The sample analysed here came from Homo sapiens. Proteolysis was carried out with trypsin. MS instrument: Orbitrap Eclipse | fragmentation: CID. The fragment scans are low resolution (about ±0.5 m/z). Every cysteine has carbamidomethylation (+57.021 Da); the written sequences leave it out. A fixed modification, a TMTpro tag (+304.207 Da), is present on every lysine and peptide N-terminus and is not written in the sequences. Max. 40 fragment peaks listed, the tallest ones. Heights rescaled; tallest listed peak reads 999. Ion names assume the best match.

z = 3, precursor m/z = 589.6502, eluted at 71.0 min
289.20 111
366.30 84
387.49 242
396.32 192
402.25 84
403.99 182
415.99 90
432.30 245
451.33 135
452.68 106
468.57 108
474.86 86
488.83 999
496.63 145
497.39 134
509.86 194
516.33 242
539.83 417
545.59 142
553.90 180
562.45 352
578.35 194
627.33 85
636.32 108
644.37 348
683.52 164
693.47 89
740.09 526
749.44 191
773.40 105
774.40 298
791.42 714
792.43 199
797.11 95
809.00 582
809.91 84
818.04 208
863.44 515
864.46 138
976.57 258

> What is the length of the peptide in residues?
12 residues in total.

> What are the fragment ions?
289.20 y2, 402.25 y3, 516.33 y4, 644.37 y5, 791.42 y6, 396.32 y6^2, 452.68 y7^2, 509.86 y8^2, 636.32 b3, 749.44 b4, 863.44 b5, 976.57 b6, 488.83 b6^2, 562.45 b7^2, 683.52 b9^2, 740.09 b10^2, 797.11 b11^2, 627.33 y5-NH3, 774.40 y6-NH3, 792.43 y6+i, 864.46 b5+i

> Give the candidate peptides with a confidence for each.
1. DESLNIFQNLNR (secure)